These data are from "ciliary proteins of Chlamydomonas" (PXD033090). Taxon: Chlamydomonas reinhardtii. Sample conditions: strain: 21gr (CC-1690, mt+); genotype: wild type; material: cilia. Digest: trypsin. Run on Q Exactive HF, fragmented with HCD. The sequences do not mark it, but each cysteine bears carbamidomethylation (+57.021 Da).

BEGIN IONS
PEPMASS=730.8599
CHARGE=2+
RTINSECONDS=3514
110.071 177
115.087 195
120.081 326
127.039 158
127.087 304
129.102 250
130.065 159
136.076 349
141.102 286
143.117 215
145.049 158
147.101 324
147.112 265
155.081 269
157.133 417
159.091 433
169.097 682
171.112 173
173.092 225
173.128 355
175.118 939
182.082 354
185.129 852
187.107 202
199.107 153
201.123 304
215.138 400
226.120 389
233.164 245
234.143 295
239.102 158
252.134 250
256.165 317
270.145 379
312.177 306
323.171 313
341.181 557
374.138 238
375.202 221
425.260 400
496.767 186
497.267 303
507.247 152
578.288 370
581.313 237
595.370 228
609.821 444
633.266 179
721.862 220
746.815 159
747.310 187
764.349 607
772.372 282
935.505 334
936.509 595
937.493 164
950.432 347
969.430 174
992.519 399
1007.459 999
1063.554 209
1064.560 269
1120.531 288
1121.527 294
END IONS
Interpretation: PATALGWGEASSTGR
How sure: 99%
Molecular formula: C62H97N19O22
Precursor error: -0.2 ppm
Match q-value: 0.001
Organism: Chlamydomonas reinhardtii
Precursor neutral mass: 1459.705 Da
Fragment ions:
1007.459: y(10)
175.118: y(1)
169.097: b(2)
764.349: y(8)
341.181: b(4)
159.091: imm. W
270.145: b(3)
578.288: y(6)
950.432: y(9)
323.171: b(4)-H2O
1121.527: y(11) iso1
1120.531: y(11)
141.102: a(2)
252.134: b(3)-H2O
507.247: y(5)